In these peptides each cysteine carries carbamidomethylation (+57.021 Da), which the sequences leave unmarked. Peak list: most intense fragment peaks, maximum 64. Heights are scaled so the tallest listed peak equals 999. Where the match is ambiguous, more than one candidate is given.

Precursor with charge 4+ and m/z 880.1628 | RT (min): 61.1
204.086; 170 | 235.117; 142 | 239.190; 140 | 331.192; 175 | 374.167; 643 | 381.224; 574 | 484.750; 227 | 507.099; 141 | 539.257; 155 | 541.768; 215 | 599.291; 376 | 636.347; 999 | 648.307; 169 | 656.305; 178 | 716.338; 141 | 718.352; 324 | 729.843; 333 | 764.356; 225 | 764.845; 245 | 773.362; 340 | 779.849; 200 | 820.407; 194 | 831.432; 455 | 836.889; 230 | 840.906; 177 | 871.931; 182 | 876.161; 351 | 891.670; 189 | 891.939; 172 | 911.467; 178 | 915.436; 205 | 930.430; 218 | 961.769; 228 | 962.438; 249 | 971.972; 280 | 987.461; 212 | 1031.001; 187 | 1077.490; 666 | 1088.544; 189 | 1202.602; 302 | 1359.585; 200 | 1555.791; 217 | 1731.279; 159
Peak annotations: y3+ at 381.224, y6+ at 636.347, y10+ at 1077.490, y10++ at 539.257, y15++ at 779.849, y18++ at 930.430, b6+ at 718.352, b7+ at 831.432, b8++ at 484.750, b9++ at 541.768, b10++ at 599.291, b11++ at 656.305, b12++ at 729.843, b13++ at 773.362, y9-H2O+ at 962.438, b13-H2O++ at 764.356, b13-NH3++ at 764.845, b16-NH3++ at 915.436, b17-NH3++ at 971.972, internal HP at 235.117
Shortlist:
1. FRTPSELHNDNFSLSTIAEGSHPNDDPSAPHK: 90%
Formula: C151H225N45O53
Theoretical neutral mass: 3516.6294 Da
Precursor error: -2.1 ppm
Cleavages seen: 13 of 31
Measured neutral mass: 3516.622 Da
Residues whose order the peaks leave open: F1-E6, S15-I17, A18-H22, P23-D26, P27-A29, P30-K32

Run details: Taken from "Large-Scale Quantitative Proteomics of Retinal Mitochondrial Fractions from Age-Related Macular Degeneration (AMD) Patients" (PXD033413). Sample species: Homo sapiens. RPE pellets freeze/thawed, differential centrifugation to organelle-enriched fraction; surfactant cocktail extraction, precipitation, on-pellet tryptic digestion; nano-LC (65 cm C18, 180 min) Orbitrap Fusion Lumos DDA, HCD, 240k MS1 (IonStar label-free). Experimental condition: material: retinal pigment epithelium, organelle-enriched fraction; clinical group: early AMD (Minnesota Grading System stage 2). Digestion was done with trypsin. Instrument: Orbitrap Fusion Lumos.